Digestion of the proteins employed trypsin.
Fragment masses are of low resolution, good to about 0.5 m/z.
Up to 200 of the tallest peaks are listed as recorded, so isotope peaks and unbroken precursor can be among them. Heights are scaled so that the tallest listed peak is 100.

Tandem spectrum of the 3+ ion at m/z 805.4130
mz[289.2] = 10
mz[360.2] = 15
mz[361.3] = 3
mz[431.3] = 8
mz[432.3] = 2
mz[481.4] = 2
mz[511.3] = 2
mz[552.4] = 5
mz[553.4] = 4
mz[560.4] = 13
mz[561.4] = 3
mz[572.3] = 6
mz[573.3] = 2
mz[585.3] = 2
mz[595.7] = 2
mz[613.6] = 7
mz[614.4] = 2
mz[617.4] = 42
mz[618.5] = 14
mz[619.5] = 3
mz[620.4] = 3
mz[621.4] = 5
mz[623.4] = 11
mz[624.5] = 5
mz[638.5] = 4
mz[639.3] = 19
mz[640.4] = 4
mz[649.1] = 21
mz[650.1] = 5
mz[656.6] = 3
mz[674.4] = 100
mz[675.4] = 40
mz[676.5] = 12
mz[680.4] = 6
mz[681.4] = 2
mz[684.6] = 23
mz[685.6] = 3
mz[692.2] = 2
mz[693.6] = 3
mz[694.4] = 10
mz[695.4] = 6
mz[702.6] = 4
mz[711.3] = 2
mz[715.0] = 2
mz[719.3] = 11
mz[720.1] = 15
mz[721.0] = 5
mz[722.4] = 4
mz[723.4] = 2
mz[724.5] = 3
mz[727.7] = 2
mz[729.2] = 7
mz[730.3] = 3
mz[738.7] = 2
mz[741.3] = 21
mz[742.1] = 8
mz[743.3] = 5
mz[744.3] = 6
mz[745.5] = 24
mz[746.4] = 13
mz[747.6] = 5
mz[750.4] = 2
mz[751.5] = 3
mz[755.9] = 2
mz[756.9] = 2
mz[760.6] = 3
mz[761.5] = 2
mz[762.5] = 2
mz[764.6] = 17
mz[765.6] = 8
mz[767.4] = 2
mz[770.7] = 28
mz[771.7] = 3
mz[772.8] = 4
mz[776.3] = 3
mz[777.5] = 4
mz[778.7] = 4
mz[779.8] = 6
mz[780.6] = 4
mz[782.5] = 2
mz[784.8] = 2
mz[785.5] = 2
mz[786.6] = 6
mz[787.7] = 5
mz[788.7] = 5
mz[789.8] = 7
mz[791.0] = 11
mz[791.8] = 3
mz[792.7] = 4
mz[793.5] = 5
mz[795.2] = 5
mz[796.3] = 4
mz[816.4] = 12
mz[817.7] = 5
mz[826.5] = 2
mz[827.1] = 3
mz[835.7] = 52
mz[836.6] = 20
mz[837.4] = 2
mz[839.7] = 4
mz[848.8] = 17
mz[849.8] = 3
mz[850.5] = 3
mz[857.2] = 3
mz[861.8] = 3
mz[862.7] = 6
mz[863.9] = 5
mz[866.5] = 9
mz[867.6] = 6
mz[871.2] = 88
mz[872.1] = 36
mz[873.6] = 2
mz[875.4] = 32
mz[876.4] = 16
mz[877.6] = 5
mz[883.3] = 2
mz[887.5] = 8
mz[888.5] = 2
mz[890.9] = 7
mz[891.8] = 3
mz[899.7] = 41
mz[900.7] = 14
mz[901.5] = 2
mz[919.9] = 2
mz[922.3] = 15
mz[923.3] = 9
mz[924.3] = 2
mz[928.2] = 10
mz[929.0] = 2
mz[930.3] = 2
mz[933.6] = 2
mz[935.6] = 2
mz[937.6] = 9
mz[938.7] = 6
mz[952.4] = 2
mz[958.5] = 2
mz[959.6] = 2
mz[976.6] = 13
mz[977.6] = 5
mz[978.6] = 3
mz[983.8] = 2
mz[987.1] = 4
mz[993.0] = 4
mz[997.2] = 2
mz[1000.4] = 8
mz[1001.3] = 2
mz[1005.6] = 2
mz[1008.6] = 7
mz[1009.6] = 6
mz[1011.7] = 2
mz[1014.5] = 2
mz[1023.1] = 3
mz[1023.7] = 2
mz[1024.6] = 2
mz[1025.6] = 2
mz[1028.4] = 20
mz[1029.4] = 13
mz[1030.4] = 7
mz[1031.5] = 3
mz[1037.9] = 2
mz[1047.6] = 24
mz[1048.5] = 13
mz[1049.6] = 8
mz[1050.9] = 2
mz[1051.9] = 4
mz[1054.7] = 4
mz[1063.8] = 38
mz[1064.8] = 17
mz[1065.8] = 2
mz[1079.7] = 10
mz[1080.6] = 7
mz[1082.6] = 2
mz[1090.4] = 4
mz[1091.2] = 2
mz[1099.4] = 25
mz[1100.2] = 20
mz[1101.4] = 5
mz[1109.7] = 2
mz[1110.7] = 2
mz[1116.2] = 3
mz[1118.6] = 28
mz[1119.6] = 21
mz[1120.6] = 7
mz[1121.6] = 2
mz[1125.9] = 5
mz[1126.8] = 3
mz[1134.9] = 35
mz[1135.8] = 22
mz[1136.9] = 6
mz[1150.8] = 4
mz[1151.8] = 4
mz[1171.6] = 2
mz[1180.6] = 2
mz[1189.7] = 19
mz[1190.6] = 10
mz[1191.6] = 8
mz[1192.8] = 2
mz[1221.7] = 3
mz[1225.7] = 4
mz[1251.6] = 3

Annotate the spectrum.
289.2 [y3 +AAK] | 360.2 [y4 +A] | 431.3 [y5 +A] | 560.4 [y6 +E] | 617.4 [y7 +G] | 674.4 [y8 +G] | 745.5 [y9 +A] | 816.4 [y10 +A] | 887.5 [y11 +A] | 1225.7 [y15] | 649.1 [y16^2 +A] | 770.7 [y19^2 +TAA] | 848.8 [y21^2 +GV] | 922.3 [y22^2 +F] | 572.3 [b5] | 875.4 [b8 +FGV] | 976.6 [b9 +T] | 1047.6 [b10 +A] | 1118.6 [b11 +A] | 1189.7 [b12 +A] | 764.6 [b16^2] | 835.7 [b18^2 +AA] | 871.2 [b19^2 +A] | 899.7 [b20^2 +G] | 928.2 [b21^2 +G] | 1028.4 [b23^2 +EA] | 1063.8 [b24^2 +A] | 1099.4 [b25^2 +A] | 1134.9 [b26^2 +A] | 791.0 [b17-H2O^2] | 684.6 [y17^2 or b14-H2O^2] | 720.1 [y18^2 or b15-H2O^2] | 361.3 [y4+i] | 432.3 [y5+i] | 561.4 [y6+i] | 573.3 [b5+i] | 618.5 [y7+i] | 675.4 [y8+i] | 746.4 [y9+i] | 876.4 [b8+i] | 888.5 [y11+i] | 977.6 [b9+i] | 1048.5 [b10+i] | 1119.6 [b11+i] | 1190.6 [b12+i]

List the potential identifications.
1. AIEEEFGVTAAAPVAAAAAGGEAAAAK, near certain, 99%

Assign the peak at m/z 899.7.
The ion at m/z 899.7 is b20^2, corresponding to the first 20 residues (AIEEEFGVTAAAPVAAAAAG), charge 2+.

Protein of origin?
Large ribosomal subunit protein bL12 (rplL, Q8DZ21, Streptococcus agalactiae), residues 26 to 52.

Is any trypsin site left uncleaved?
None present.

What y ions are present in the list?
y3, y4, y5, y6, y7, y8, y9, y10, y11, y15, y16, y19, y21 and y22.